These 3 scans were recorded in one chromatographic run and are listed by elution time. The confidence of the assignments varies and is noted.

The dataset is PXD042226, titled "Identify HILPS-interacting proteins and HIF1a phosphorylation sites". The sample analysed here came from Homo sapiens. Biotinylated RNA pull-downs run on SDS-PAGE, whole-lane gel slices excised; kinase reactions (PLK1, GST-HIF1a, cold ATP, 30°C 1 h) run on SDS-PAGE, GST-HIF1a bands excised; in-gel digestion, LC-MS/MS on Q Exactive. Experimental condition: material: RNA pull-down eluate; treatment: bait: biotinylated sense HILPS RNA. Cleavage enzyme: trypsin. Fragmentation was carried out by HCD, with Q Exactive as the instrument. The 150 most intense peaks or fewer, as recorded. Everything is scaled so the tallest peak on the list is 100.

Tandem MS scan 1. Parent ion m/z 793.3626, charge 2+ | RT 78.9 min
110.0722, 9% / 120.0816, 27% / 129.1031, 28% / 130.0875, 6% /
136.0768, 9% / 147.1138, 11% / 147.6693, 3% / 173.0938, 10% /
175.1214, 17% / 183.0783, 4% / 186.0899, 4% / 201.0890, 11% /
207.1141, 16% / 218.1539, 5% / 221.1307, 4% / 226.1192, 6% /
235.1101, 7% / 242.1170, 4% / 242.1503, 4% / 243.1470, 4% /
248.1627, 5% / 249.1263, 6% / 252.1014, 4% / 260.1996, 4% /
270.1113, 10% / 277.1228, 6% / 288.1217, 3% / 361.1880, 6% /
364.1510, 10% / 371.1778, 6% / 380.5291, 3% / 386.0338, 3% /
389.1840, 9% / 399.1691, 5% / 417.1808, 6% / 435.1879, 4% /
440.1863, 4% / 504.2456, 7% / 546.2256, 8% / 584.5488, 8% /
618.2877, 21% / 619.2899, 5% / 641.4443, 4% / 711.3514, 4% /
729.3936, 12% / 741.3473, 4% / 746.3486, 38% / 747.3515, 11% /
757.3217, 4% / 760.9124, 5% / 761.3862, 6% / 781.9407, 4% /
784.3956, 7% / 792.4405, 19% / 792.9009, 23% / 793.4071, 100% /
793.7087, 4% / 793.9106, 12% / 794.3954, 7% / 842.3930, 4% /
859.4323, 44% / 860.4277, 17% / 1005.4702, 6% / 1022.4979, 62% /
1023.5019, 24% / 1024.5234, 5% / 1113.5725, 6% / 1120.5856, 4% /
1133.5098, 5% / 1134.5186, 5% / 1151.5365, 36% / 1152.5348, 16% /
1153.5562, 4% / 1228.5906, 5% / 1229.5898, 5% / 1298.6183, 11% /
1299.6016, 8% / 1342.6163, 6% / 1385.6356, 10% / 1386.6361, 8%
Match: EASFEYLQNE[Methyl]GER
ID confidence: 85%
Could also be: EASFEYLQNEGE[Methyl]R [5%]
Positional isomers that this scan does not fully resolve.
Molecular formula: C68H100N18O26
Ion assignments (top candidate): 1022.4979 -> y8, 859.4323 -> y7, 746.3486 -> y6, 1151.5365 -> y9, 120.0816 -> F immonium, 1023.5019 -> y8 isotope, 618.2877 -> y5, 175.1214 -> y1, 860.4277 -> y7 isotope, 207.1141 -> SF-CO internal, 1152.5348 -> y9 isotope, 747.3515 -> y6 isotope, 201.0890 -> b2, 1298.6183 -> y10, 173.0938 -> a2, 1385.6356 -> y11, 364.1510 -> SFE internal, 270.1113 -> b3-H2O, 136.0768 -> Y immonium, 1386.6361 -> y11 isotope, 546.2256 -> b5-H2O, 504.2456 -> y4, 235.1101 -> SF internal, 361.1880 -> y3, 277.1228 -> FE internal, 1005.4702 -> y8-NH3, 417.1808 -> b4-H2O, 249.1263 -> FE-CO internal, 619.2899 -> y5 isotope, 183.0783 -> b2-H2O, 435.1879 -> b4, 242.1503 -> LQ internal, 440.1863 -> FEY internal, 288.1217 -> b3

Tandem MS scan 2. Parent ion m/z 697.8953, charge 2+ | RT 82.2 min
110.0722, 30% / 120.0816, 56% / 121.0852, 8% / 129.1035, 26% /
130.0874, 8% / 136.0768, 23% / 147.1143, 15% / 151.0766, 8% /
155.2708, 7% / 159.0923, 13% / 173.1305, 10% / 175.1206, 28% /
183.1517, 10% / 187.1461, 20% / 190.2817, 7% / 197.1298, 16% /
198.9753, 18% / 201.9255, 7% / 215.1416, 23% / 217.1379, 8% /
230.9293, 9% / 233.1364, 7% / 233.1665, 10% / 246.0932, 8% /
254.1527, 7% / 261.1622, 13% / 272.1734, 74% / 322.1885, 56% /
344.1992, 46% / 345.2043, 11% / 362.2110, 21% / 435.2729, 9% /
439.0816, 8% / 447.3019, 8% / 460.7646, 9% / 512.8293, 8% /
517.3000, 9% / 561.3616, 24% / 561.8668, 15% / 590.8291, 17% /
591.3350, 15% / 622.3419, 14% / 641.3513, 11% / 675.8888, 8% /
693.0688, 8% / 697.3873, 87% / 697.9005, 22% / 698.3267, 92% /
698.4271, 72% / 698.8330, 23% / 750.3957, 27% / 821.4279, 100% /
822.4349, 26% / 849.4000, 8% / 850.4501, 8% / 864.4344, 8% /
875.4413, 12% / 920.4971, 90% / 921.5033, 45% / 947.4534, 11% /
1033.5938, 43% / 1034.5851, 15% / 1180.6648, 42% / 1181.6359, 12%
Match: LTFLVAQK[Carbamidomethyl]DFR
ID confidence: 45%
Could also be: LTFLVAQKD[Carbamidomethyl]FR [30%]; none of these [25%]
Positional isomers that this scan does not fully resolve.
Ion assignments (top candidate): 821.4279 -> y6, 920.4971 -> y7, 120.0816 -> F immonium, 322.1885 -> y2, 344.1992 -> b3-H2O, 921.5033 -> y7 isotope, 1033.5938 -> y8, 1180.6648 -> y9, 175.1206 -> y1, 750.3957 -> y5, 822.4349 -> y6 isotope, 215.1416 -> b2, 697.9005 -> parent^2, 362.2110 -> b3, 187.1461 -> a2, 590.8291 -> y9^2, 197.1298 -> b2-H2O, 591.3350 -> y9^2 isotope, 622.3419 -> y4, 261.1622 -> FL internal, 641.3513 -> y10^2, 345.2043 -> b3-H2O isotope, 233.1665 -> FL-CO internal, 517.3000 -> y8^2, 121.0852 -> F immonium isotope

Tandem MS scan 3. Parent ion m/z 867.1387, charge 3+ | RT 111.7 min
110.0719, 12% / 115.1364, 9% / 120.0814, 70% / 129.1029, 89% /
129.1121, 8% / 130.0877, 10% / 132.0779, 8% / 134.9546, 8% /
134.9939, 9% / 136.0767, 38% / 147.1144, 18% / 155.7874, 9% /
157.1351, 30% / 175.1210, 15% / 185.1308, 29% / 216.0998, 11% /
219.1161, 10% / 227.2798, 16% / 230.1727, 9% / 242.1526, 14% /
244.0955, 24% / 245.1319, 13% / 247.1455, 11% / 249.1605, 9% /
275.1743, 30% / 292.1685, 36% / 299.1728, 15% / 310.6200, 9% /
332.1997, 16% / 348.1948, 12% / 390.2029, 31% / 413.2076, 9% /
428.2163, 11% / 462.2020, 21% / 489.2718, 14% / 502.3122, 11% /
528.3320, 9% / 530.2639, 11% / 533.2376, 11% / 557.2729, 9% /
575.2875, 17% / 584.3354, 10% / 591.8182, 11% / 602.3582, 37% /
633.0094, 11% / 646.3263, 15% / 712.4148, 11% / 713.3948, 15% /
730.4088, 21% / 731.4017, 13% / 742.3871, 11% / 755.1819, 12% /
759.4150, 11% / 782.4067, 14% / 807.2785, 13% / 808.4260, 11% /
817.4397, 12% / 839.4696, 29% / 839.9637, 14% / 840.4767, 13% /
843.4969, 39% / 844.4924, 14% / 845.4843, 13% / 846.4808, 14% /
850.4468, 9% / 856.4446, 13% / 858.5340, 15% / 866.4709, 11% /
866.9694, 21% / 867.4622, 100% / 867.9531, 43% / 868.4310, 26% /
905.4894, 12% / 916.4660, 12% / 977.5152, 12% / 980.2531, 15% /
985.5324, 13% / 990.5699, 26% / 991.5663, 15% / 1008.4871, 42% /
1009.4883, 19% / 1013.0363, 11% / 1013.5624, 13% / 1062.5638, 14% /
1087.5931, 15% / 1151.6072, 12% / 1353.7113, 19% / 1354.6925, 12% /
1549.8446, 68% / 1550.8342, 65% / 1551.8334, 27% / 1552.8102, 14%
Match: LANQ[Deamidated]FAIYKPVTDFFLQLVDAGK
ID confidence: 90%
Could also be: LAN[Deamidated]QFAIYKPVTDFFLQLVDAGK [10%]
Positional isomers that this scan does not fully resolve.
Molecular formula: C124H187N27O34; Protein: Leucine-rich PPR motif-containing protein, mitochondrial (LRPPRC, P42704); Position in protein: 1244-1266; Protein's organism: Homo sapiens
Ion assignments (top candidate): 129.1029 -> y1-H2O, 120.0814 -> F immonium, 1549.8446 -> y14, 843.4969 -> y8, 136.0767 -> Y immonium, 602.3582 -> y6, 292.1685 -> YK internal, 390.2029 -> y4, 275.1743 -> y3, 157.1351 -> a2, 839.4696 -> y15^2, 185.1308 -> b2, 990.5699 -> y9, 244.0955 -> NQ[Deamidated] internal, 730.4088 -> y7, 462.2020 -> ANQ[Deamidated]F internal, 1353.7113 -> y12, 147.1144 -> y1, 575.2875 -> b5, 332.1997 -> FAI internal, 646.3263 -> b6, 299.1728 -> b3, 713.3948 -> y7-NH3, 991.5663 -> y9 isotope, 489.2718 -> y5, 242.1526 -> LQ internal, 839.9637 -> y15^2 isotope, 348.1948 -> AIY internal, 216.0998 -> NQ[Deamidated]-CO internal, 428.2163 -> b4, 759.4150 -> b7, 712.4148 -> y7-H2O, 742.3871 -> b7-NH3, 219.1161 -> FA internal, 130.0877 -> y1-NH3, 584.3354 -> y6-H2O, 413.2076 -> PVTD internal, 557.2729 -> b5-H2O